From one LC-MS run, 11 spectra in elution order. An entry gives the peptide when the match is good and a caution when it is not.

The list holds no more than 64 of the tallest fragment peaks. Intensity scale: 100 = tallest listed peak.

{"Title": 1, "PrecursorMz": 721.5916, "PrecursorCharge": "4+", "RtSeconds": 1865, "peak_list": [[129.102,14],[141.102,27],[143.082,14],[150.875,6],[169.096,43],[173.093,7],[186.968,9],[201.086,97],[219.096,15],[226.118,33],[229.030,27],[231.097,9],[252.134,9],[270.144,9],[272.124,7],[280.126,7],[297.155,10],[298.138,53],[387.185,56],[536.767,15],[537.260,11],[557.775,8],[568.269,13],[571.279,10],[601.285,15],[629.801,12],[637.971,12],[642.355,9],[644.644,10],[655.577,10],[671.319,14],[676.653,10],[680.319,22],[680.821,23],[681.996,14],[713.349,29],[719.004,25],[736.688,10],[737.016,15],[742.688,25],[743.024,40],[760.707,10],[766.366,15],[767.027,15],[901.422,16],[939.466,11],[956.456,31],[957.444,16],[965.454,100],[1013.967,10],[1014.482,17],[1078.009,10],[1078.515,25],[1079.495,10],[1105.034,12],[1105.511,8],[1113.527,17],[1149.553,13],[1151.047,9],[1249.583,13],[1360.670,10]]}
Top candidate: KK[Carbamidomethyl]AEGAATEEEGTPKESEPQAAAEPAEA
ID confidence: very low
Also possible: KKAE[Carbamidomethyl]GAATEEEGTPKESEPQAAAEPAEA (very low)
The doubt is over which residue is modified.
Neutral mass: 2882.337 Da
Interpreted peaks, taking the likeliest candidate: int. PA-CO at 141.10, int. AA at 143.08, int. PA at 169.10, int. AT at 173.09, y2-H2O at 201.09, y2 at 219.10, int. PQ at 226.12, int. TE at 231.10, y3-H2O at 272.12, int. AEP-H2O at 280.13, int. PQA at 297.16, int. AEP at 298.14, y4 at 387.19, b10(2+) at 536.77, int. PQAAAE at 568.27, b11(2+) at 601.29, b12(2+) at 629.80, b6 at 642.36, b13-H2O(2+) at 671.32, b13(2+) at 680.32, b13(2+) 13C at 680.82, b20(3+) at 719.00, b21(3+) at 742.69, b21(3+) 13C at 743.02, b22(3+) at 766.37, b18-H2O(2+) at 956.46, b18(2+) at 965.45, b19(2+) at 1013.97, b20(2+) at 1078.01, b20(2+) 13C at 1078.52, b21(2+) at 1113.53

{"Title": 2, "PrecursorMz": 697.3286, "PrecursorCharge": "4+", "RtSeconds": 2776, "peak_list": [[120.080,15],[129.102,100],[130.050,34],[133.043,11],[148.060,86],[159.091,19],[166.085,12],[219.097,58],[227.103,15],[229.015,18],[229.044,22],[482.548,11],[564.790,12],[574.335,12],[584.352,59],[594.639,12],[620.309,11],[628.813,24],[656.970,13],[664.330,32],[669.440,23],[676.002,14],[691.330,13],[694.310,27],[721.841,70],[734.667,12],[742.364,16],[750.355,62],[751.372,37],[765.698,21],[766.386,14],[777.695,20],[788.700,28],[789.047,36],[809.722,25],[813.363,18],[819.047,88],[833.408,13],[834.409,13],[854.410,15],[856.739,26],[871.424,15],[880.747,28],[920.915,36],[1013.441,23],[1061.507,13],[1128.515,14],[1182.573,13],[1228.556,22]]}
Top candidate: KFQGIKHEC[Carbamidomethyl]QAN[Deamidated]GPEDLNRAC[Carbamidomethyl]IAE
ID confidence: high
Modifications: carbamidomethylation on C9, deamidation on N12 and carbamidomethylation on C21
Calculated monoisotopic mass: 2785.2912 Da
Precursor error: -2.1 ppm
Cleavages seen: 12 of 23
From protein: Destrin (DSTN, P60981)
Protein positions: 127-150
Neutral mass: 2785.285 Da
Order not fixed by the main ion series: K1-I5, K6-C9, P14-E15, L17-A20
Interpreted peaks: F immonium at 120.08, y1-H2O at 130.05, C(cam) immonium at 133.04, y1 at 148.06, y2 at 219.10, int. PE at 227.10, b9(2+) at 564.79, b5 at 574.34, b10-NH3(2+) at 620.31, b10(2+) at 628.81, b11(2+) at 664.33, b12(2+) at 721.84, b13(2+) at 750.36, b20(3+) at 765.70, b21(3+) at 819.05, b15-H2O(2+) at 854.41, b22(3+) at 856.74, b16(2+) at 920.92, y9 at 1061.51

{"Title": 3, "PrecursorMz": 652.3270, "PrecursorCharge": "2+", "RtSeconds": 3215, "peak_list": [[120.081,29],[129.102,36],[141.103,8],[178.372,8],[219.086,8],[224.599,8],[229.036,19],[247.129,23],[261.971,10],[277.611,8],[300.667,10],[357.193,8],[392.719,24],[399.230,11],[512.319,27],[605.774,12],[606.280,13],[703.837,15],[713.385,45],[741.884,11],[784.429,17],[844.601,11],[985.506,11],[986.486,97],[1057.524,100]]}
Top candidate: RELISNASDALD
ID confidence: high
Modifications: none
Calculated monoisotopic mass: 1302.6416 Da
Precursor error: -1.6 ppm
Cleavages seen: 6 of 11
Neutral mass: 1302.639 Da
Order not fixed by the main ion series: R1-L3, S5-N6, S8-D9, L11-D12
Interpreted peaks: y2 at 247.13, b7(2+) at 392.72, b3 at 399.23, b4 at 512.32, b6 at 713.39, b7 at 784.43, b9 at 986.49, b10 at 1057.52

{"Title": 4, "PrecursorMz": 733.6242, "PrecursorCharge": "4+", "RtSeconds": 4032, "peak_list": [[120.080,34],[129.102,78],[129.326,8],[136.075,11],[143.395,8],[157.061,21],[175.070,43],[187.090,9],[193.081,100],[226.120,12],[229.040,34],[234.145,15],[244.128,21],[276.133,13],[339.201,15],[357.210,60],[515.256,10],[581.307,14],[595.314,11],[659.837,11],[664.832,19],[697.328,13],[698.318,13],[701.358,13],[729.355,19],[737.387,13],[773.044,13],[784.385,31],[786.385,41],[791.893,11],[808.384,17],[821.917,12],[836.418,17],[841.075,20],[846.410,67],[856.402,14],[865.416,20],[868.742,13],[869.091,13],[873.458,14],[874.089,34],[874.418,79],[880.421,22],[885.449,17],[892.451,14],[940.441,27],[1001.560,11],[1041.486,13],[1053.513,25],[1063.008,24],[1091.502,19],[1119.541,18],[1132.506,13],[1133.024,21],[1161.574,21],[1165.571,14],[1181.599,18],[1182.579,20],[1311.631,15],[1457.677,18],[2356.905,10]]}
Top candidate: KSVKEDSVPTGAEENVVC[Carbamidomethyl]ESPVEIIKS picked at isotope +1
ID confidence: fairly high
Modifications: carbamidomethylation on C18
Calculated monoisotopic mass: 2929.4590 Da
Cleavages seen: 7 of 26
From protein: Breast carcinoma-amplified sequence 1 (BCAS1, O75363)
Protein positions: 380-406
Neutral mass: 2930.468 Da (M+1 peak)
Order not fixed by the main ion series: K1-V8, P9-E13, E19-I25, K26-S27
Interpreted peaks: y2 at 234.15, b13(2+) at 664.83, b14(2+) at 729.36, y13(2+) at 737.39, b15(2+) at 786.39, b8 at 873.46, b17(2+) at 885.45, y9 at 1001.56, y10 at 1161.57, b12-H2O at 1181.60, b12-NH3 at 1182.58, b13-NH3 at 1311.63

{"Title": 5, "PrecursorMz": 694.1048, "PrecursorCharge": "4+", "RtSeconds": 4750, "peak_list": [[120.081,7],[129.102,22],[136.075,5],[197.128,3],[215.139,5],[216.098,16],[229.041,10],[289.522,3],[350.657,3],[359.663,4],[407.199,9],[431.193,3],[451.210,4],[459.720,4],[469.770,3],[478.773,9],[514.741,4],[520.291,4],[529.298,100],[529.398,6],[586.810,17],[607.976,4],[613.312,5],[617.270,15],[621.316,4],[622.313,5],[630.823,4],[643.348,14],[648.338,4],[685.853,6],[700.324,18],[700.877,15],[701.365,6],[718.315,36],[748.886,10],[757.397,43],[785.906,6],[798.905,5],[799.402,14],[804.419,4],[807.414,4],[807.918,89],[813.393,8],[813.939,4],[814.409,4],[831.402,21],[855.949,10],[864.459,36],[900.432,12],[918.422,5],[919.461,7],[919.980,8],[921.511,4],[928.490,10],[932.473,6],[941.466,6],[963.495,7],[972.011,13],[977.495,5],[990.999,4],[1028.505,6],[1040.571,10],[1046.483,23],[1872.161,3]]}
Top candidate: KAC[Carbamidomethyl]ADATLSQITNNIDPVGRIQMRT
ID confidence: fairly high
Modifications: carbamidomethylation on C3
Calculated monoisotopic mass: 2772.4011 Da
Precursor error: -4.0 ppm
Cleavages seen: 11 of 24
From protein: Guanine nucleotide-binding protein G(I)/G(S)/G(T) subunit beta-1 (GNB1, P62873)
Protein positions: 23-47
Neutral mass: 2772.390 Da
Order not fixed by the main ion series: K1-A6, P17-R20, I21-T25
Interpreted peaks: int. PV at 197.13, int. TL at 215.14, int. SQ at 216.10, b7-H2O(2+) at 350.66, b7(2+) at 359.66, b8-H2O(2+) at 407.20, b9-NH3(2+) at 451.21, b9(2+) at 459.72, b10-H2O(2+) at 514.74, y9-H2O(2+) at 520.29, y9(2+) at 529.30, y10(2+) at 586.81, b6 at 617.27, b12(2+) at 630.82, y11(2+) at 643.35, y5 at 648.34, b7 at 718.32, y13-NH3(2+) at 748.89, y13(2+) at 757.40, y14-H2O(2+) at 798.91, y14-NH3(2+) at 799.40, y14(2+) at 807.92, b8-H2O at 813.39, b8 at 831.40, y15-NH3(2+) at 855.95, y15(2+) at 864.46, b9-H2O at 900.43, b9 at 918.42, y16-NH3(2+) at 919.98, y16(2+) at 928.49, y17-NH3(2+) at 963.50, y17(2+) at 972.01, y9-NH3 at 1040.57, b10 at 1046.48

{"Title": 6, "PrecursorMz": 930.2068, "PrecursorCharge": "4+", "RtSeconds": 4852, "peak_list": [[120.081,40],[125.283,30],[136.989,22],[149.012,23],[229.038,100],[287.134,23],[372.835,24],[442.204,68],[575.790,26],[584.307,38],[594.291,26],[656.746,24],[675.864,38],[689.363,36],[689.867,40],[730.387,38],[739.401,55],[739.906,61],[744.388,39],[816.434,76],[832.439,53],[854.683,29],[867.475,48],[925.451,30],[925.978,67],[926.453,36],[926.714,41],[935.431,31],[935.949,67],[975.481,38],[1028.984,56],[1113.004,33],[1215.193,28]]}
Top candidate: KSGTRVDHQ[Deamidated]TGPIVWGEPGTNGQHAFYQLIHQGT
ID confidence: very low
Also possible: KSGTRVDHQTGPIVWGEPGTN[Deamidated]GQHAFYQLIHQGT (very low)
The doubt is over which residue is modified.
Neutral mass: 3716.798 Da
Interpreted peaks, taking the likeliest candidate: F immonium at 120.08, y3-H2O at 287.13, y4 at 442.20, b11-H2O(2+) at 575.79, b13(2+) at 689.87, b14-H2O(2+) at 730.39, b14(2+) at 739.40, b14(2+) 13C at 739.91, b7 at 744.39, b15(2+) at 832.44, b17(2+) at 925.45, y17-NH3(2+) at 926.45

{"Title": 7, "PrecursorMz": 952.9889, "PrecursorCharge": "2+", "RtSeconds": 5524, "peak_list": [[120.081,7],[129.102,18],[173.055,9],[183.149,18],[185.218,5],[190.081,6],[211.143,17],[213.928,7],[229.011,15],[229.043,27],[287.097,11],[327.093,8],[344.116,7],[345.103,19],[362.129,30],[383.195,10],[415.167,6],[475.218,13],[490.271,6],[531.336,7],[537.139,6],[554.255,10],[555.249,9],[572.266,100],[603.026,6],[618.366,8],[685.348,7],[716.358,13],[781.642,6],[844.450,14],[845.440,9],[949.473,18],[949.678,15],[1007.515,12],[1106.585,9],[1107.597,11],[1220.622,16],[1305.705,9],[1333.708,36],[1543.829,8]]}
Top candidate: KAFLASPEYVNLPIN[Deamidated]GNG
ID confidence: medium
Also possible: KAFLASPEYVNLPINGN[Deamidated]G (very low)
The doubt is over which residue is modified.
From protein: Glutathione S-transferase P (GSTP1, P09211)
Protein positions: 191-208
Neutral mass: 1903.963 Da
Interpreted peaks, taking the likeliest candidate: F immonium at 120.08, y2-NH3 at 173.06, int. LP-CO at 183.15, y2 at 190.08, int. LP at 211.14, int. N[Deamidated]GN at 287.10, y4-H2O at 344.12, y4-NH3 at 345.10, y4 at 362.13, y5 at 475.22, y6 at 572.27, b6 at 618.37, y7 at 685.35, int. PEYVNL at 716.36, b8 at 844.45, b9 at 1007.52, b10 at 1106.59, b10 13C at 1107.60, b11 at 1220.62, a12 at 1305.71, b12 at 1333.71, b14 at 1543.83

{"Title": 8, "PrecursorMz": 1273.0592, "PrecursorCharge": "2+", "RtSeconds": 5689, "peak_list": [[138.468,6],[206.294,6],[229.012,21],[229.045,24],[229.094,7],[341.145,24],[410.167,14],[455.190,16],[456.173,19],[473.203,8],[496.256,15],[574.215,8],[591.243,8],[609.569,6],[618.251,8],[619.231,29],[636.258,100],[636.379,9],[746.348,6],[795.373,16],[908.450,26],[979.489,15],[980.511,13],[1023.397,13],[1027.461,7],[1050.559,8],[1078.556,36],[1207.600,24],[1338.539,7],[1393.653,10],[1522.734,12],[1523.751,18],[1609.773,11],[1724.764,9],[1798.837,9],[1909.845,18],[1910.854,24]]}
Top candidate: KGFYPSDIAVEWESN[Deamidated]GQPENNY
ID confidence: fairly high
Modifications: deamidation on N15
Calculated monoisotopic mass: 2544.1081 Da
Precursor error: -1.7 ppm
Cleavages seen: 12 of 21
Neutral mass: 2544.104 Da
Order not fixed by the main ion series: K1-Y4, P5-D7, G16-Q17, P18-E19, N20-Y22
Interpreted peaks: int. NN at 229.09, int. PEN at 341.15, y3 at 410.17, int. PENN at 455.19, b4 at 496.26, y5-H2O at 618.25, y5-NH3 at 619.23, y5 at 636.26, b7 at 795.37, b8 at 908.45, b9 at 979.49, y9 at 1023.40, a10 at 1050.56, b10 at 1078.56, b11 at 1207.60, y11 at 1338.54, b12 at 1393.65, b13 at 1522.73, b14 at 1609.77, b15 at 1724.76, b17 at 1909.85, b17 13C at 1910.85

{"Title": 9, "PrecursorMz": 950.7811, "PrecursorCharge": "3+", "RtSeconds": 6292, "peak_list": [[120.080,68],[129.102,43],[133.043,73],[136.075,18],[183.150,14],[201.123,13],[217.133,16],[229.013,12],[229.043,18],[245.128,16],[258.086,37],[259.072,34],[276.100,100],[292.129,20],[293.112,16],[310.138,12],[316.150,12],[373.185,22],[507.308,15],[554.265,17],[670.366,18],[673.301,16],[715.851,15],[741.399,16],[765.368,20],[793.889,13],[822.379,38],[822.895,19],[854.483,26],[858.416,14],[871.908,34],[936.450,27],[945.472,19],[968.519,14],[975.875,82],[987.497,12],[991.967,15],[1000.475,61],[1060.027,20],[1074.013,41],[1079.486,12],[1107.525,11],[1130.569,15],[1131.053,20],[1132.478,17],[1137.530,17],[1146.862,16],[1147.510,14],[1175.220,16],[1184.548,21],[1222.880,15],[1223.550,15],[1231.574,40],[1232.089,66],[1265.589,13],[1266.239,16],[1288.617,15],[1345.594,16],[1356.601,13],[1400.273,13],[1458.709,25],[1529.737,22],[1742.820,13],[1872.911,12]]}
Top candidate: KAIH[Carbamidomethyl]YALNC[Carbamidomethyl]C[Carbamidomethyl]GLAGGVEQFISDIC[Carbamidomethyl]P
ID confidence: low
Also possible: [Carbamidomethyl]-KAIHYALNC[Carbamidomethyl]C[Carbamidomethyl]GLAGGVEQFISDIC[Carbamidomethyl]P (very low)
The doubt is over which residue is modified.
Neutral mass: 2849.321 Da
Interpreted peaks, taking the likeliest candidate: F immonium at 120.08, C(cam) immonium at 133.04, Y immonium at 136.08, int. IS at 201.12, y2 at 276.10, int. ISD at 316.15, b4 at 507.31, b5 at 670.37, b11(2+) at 673.30, b6 at 741.40, b13(2+) at 765.37, b14(2+) at 793.89, b15(2+) at 822.38, b7 at 854.48, b17(2+) at 936.45, b8 at 968.52, b18-NH3(2+) at 991.97, b18(2+) at 1000.48, b19(2+) at 1074.01, b20(2+) at 1130.57, b22(2+) at 1231.57, b10 at 1288.62, b11 at 1345.59, b12 at 1458.71, b13 at 1529.74, b16 at 1742.82

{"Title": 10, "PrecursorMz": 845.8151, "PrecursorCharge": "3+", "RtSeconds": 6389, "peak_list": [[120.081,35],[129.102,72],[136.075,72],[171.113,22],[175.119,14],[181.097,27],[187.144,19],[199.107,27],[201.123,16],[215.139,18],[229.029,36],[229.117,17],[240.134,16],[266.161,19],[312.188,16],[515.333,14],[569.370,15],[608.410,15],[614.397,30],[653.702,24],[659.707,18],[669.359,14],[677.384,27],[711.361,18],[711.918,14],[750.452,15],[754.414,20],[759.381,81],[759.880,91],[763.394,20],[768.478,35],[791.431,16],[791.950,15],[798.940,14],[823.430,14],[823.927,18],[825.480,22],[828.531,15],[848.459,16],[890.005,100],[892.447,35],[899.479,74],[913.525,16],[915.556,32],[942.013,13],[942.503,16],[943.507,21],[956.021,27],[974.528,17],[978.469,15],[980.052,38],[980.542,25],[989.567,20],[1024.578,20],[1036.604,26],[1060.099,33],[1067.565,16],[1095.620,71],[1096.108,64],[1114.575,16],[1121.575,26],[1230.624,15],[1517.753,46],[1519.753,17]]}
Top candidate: no reliable match
Neutral mass: 2534.423 Da

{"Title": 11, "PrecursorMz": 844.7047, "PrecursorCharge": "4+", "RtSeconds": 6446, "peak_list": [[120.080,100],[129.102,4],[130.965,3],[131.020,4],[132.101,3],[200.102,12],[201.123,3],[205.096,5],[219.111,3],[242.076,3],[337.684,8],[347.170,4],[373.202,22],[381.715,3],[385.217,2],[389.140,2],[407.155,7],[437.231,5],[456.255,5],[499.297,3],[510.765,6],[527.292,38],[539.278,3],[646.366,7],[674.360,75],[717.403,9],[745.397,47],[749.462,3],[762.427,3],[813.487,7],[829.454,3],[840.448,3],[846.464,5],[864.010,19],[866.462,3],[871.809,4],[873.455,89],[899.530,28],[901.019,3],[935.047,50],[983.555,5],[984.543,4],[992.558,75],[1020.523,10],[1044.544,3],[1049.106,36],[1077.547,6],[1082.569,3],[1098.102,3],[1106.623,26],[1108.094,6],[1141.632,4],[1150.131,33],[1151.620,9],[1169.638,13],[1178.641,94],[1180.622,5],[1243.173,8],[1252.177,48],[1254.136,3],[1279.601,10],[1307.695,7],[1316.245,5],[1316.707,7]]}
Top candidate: REVAAFAQFGSDLDAATQQLLSRGVRLTELL
ID confidence: high
Modifications: none
Calculated monoisotopic mass: 3374.7947 Da
Precursor error: -1.5 ppm
Cleavages seen: 18 of 30
From protein: ATP synthase F(1) complex subunit alpha, mitochondrial (ATP5F1A, P25705)
Protein positions: 441-471
Neutral mass: 3374.790 Da
Order not fixed by the main ion series: R1-V3, Q19-E29
Interpreted peaks: F immonium at 120.08, y1 at 132.10, int. AQ at 200.10, int. LS at 201.12, int. FG at 205.10, int. AF at 219.11, b6(2+) at 337.68, int. FAQ at 347.17, b7(2+) at 373.20, b3 at 385.22, int. FGSD at 407.16, b8(2+) at 437.23, b4 at 456.26, a5 at 499.30, b9(2+) at 510.77, b5 at 527.29, b10(2+) at 539.28, a6 at 646.37, b6 at 674.36, a7 at 717.40, b7 at 745.40, y13(2+) at 749.46, y14(2+) at 813.49, parent-NH3(4+) at 840.45, y15(2+) at 864.01, b8 at 873.46, y16(2+) at 899.53, y17(2+) at 935.05, y18-H2O(2+) at 983.56, y18(2+) at 992.56, b9 at 1020.52, b29(3+) at 1044.54, y19(2+) at 1049.11, b10 at 1077.55, y20-NH3(2+) at 1098.10, y20(2+) at 1106.62, y21(2+) at 1150.13, y22-H2O(2+) at 1169.64, y22(2+) at 1178.64, y23-H2O(2+) at 1243.17, y23(2+) at 1252.18, b12 at 1279.60

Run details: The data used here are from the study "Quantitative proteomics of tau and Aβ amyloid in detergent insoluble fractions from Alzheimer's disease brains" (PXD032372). Species sampled: Homo sapiens. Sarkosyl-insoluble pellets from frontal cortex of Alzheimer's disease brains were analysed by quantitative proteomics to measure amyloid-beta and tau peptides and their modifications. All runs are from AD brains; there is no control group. The sample: material: frontal cortex; clinical group: Alzheimer's disease. Protein cleavage by Lys-N. Data were collected with HCD fragmentation on Orbitrap Eclipse.